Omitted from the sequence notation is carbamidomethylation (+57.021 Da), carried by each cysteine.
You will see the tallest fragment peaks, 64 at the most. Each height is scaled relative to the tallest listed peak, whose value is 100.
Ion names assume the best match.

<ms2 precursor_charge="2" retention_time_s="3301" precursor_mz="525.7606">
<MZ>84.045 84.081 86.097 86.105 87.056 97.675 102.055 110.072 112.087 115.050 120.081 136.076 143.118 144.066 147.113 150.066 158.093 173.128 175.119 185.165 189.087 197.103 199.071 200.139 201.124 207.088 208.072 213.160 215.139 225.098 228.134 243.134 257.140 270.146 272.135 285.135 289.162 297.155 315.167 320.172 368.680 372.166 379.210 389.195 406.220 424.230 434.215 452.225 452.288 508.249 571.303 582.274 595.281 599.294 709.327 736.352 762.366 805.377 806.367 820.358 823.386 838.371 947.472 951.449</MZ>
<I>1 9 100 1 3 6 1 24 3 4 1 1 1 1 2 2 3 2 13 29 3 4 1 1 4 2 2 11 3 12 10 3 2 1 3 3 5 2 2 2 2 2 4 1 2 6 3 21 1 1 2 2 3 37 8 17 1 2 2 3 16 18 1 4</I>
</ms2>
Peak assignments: y1+ 175.119, y2+ 289.162, y5+ 736.352, y5++ 368.680, y6+ 823.386, b2+ 115.050, b3+ 228.134, b4+ 315.167, b5+ 452.225, b6+ 599.294, y1-NH3+ 158.093, y2-NH3+ 272.135, y4-NH3+ 582.274, y6-H2O+ 805.377, b4-H2O+ 297.155, b5-H2O+ 434.215, a2+ 87.056, a3+ 200.139, a5+ 424.230, a6+ 571.303, int. LS-CO 173.128, int. SH-CO 197.103, int. LS 201.124, int. SH-H2O 207.088, int. SH 225.098, int. HF-CO 257.140, int. HF 285.135, int. SHF 372.166, Imm-L/I 86.097, Imm-H 110.072, Imm-R-NH3 112.087, Imm-F 120.081, Imm-Y 136.076
ID: GGLSHFYNR
Probability: 99%
Modified residues: none
Monoisotopic mass: 1049.5043 Da
Backbone bonds with an ion: 7 of 8
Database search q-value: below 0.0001
Source protein: Uncharacterized protein (LtaPh_2916800, A0A640KLS8)
Protein's organism: Leishmania tarentolae
Measured neutral mass: 1049.507 Da
Residues the ladder does not order: none

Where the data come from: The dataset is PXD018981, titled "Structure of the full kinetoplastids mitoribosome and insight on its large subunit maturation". Species listed for the study: Leishmania tarentolae and Trypanosoma cruzi cruzi. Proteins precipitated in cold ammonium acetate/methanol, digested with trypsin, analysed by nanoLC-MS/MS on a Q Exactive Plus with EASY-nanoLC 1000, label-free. Digestion of the proteins employed trypsin. How were the ions fragmented? By HCD.